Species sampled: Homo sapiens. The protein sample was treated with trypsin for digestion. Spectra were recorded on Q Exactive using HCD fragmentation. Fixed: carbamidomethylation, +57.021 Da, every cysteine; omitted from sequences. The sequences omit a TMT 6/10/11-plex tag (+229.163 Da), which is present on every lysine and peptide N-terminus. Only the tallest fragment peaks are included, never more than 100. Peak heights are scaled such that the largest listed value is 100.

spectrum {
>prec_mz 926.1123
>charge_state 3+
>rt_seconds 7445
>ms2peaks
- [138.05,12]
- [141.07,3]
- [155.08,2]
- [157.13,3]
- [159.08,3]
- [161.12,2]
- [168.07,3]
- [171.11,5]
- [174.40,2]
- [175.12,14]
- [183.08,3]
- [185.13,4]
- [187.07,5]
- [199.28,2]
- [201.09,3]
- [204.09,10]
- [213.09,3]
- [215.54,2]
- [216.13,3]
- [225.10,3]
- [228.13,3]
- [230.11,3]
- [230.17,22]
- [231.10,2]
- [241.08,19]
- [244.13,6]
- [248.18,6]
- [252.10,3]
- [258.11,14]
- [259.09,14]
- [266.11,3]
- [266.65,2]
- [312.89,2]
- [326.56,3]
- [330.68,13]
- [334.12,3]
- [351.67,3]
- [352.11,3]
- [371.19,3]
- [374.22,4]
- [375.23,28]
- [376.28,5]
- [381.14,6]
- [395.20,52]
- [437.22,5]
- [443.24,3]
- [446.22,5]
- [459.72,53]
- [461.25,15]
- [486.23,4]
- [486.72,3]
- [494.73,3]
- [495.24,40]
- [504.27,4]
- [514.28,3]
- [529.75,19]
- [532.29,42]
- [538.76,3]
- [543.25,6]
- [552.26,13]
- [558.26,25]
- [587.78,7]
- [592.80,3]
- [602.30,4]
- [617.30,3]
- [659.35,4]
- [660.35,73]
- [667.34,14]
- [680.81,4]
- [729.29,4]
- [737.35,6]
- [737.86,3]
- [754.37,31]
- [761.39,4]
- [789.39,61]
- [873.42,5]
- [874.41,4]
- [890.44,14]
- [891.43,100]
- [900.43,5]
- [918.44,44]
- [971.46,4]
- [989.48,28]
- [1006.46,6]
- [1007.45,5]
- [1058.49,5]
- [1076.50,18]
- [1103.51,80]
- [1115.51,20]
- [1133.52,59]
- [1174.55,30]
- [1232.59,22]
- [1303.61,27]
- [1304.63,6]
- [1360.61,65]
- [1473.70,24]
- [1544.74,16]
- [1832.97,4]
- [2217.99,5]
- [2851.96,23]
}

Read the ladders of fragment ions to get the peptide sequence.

Precursor m/z 926.1123, charge 3+, neutral mass 2775.315 Da.

y ions read from the C-terminal end; the starting point is water plus a proton (19.018):
y1 175.12: +156.10 = R
y3 375.23: +200.11 = perhaps L/I + S, or T + V (order unknown)
y4 504.27: +129.04 = E
y5 667.34: +163.07 = Y
y6 754.37: +87.03 = S
y7 891.43: +137.06 = H
y8 1006.46: +115.03 = D
y9 1103.51: +97.05 = P
y10 1174.55: +71.04 = A
y(n) 1360.61: +186.06 = perhaps W, or A + D, or E + G (order unknown)
y(n) 1473.70: +113.09 = L/I
y(n) 1544.74: +71.04 = A
MH+ minus the last y ion: 1231.58 = a stretch of undetermined residues

b ladder from the N-terminus, baseline proton = 1.007:
b2 374.22: +373.21 = perhaps G + S, after taking off the terminal +229.16 (order unknown)
b3 461.25: +87.03 = S
b4 532.29: +71.04 = A
b5 660.35: +128.06 = Q
b6 789.39: +129.04 = E
b7 918.44: +129.05 = E
b8 989.48: +71.04 = A
b9 1076.50: +87.02 = S
b10 1133.52: +57.02 = G
b11 1232.59: +99.07 = V

So far the sequence reads (373.21 Da)SAQEEASGVAL(186.06 Da)APDHSYE(200.11 Da)R, with masses in place of the unread parts. L stands for leucine or isoleucine, which have the same mass.

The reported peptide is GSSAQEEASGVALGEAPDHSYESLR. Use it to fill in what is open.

373.21 = [TMT6plex]-GS (calculated 373.216)
186.06 = GE (calculated 186.064)
200.11 = SL (calculated 200.116)
Whole peptide: calculated 2775.315 Da, measured 2775.315.

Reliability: 99%
Peak identities:
  175.12 y1 +R
  375.23 y3 +SL
  504.27 y4 +E
  667.34 y5 +Y
  754.37 y6 +S
  891.43 y7 +H
  446.22 y7++
  1006.46 y8 +D
  1103.51 y9 +P
  552.26 y9++
  1174.55 y10 +A
  587.78 y10++
  1360.61 y12 +GE
  680.81 y12++
  1473.70 y13 +L
  737.35 y13++
  1544.74 y14 +A
  374.22 b2 +GS
  461.25 b3 +S
  532.29 b4 +A
  660.35 b5 +Q
  789.39 b6 +E
  918.44 b7 +E
  989.48 b8 +A
  1076.50 b9 +S
  1133.52 b10 +G
  1232.59 b11 +V
  244.13 y4-NH3++
  873.42 y7-H2O
  874.41 y7-NH3
  437.22 y7-H2O++
  543.25 y9-H2O++
  443.24 b3-H2O
  514.28 b4-H2O
  900.43 b7-H2O
  971.46 b8-H2O
  1058.49 b9-H2O
  1115.51 b10-H2O
  761.39 a6
  890.44 a7
  141.07 int. SA-H2O
  157.13 int. AL-CO
  159.08 int. SA
  171.11 int. VA
  183.08 int. EA-H2O
  185.13 int. AL
  187.07 int. GE
  201.09 int. EA
  213.09 int. PD
  225.10 int. HS
  228.13 int. GVA
  230.11 int. QE-CO
  231.10 int. EE-CO
  241.08 int. EE-H2O
  258.11 int. QE
  259.09 int. EE
  371.19 int. ALGE
  230.17 intact tag